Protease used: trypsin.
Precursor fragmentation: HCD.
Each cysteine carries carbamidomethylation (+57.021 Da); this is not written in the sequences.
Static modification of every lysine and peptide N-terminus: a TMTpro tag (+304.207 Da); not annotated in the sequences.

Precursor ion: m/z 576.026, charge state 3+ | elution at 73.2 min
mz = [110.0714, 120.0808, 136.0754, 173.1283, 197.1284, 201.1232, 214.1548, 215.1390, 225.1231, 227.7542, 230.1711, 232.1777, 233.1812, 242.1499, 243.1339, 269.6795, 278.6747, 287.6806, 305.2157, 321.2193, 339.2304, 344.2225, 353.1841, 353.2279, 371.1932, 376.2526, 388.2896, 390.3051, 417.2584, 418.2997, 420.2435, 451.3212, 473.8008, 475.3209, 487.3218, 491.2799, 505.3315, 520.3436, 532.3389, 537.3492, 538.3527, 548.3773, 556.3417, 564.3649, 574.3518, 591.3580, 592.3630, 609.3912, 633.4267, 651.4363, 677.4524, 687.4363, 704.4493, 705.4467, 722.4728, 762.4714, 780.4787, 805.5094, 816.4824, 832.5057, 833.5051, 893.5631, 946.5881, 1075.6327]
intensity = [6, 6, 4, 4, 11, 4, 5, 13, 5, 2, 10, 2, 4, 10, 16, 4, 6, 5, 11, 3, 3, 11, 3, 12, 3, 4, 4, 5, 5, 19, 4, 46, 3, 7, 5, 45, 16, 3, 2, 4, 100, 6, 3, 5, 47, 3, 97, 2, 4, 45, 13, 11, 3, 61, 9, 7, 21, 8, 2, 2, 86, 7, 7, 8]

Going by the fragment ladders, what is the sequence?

Precursor m/z = 576.026, charge = 3+, neutral mass = 1725.056 Da.

The y series goes from the C-terminus, and its starting value is water plus a proton (19.018):
y1 451.3212: +432.3034 = K(+304.21)
y2 538.3527: +87.0315 = S
y3 651.4363: +113.0836 = L/I
y4 780.4787: +129.0424 = E
y5 893.5631: +113.0844 = L/I
End of the y ladder to MH+: 832.50 = an unassigned stretch

b ladder from the N-terminus, baseline proton = 1.007:
b1 418.2997: +417.2924 = L/I with the terminal +304.21
b2 505.3315: +87.0318 = S
b3 592.3630: +87.0315 = S
b4 705.4467: +113.0837 = L/I
b5 833.5051: +128.0584 = Q
b6 946.5881: +113.0830 = L/I
b7 1075.6327: +129.0446 = E
Interval from the last b ion to the full peptide (MH+ less H2O): 632.42 = an unassigned stretch

This spectrum was matched to LSSLQLELSK, which has a computed mass of 1725.053 Da. The steps do not tell L from I, so the letters chosen there are not shown by the ladders.

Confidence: 0.99
Identified fragments: y1 at 451.32, y2 at 538.35, y2++ at 269.68, y3 at 651.44, y4 at 780.48, y5 at 893.56, b1 at 418.30, b2 at 505.33, b3 at 592.36, b4 at 705.45, b5 at 833.51, b6 at 946.59, b7 at 1075.63, y2-H2O at 520.34, y3-H2O at 633.43, y4-H2O at 762.47, b2-H2O at 487.32, b3-H2O at 574.35, b4-H2O at 687.44, b5-NH3 at 816.48, a1 at 390.31, a3 at 564.36, a4 at 677.45, a5 at 805.51, SL-CO internal at 173.13, SL internal at 201.12, LQ-CO internal at 214.15, LE-CO internal at 215.14, LE-H2O internal at 225.12, LQ internal at 242.15, LE internal at 243.13, QLE-H2O internal at 353.18, QLE internal at 371.19, intact tag at 305.22